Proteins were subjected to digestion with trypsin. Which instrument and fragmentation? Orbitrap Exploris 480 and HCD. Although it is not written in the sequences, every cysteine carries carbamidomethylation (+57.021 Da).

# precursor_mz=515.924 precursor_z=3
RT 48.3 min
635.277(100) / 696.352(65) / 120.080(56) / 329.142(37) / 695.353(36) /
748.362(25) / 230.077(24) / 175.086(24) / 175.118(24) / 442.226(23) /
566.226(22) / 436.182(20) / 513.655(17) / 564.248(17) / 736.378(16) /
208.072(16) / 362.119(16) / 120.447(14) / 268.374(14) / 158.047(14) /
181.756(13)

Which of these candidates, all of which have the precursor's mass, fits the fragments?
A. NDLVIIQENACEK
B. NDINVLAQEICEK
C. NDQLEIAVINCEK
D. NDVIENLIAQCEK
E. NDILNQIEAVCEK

Which one? D, NDVIENLIAQCEK. b and y ions matched: 3 for A, 2 for B, 2 for C, 6 for D and 2 for E.

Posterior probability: 99%
Explained peaks:
230.077 b2
329.142 b3
436.182 y3
442.226 b4
635.277 y5
748.362 y6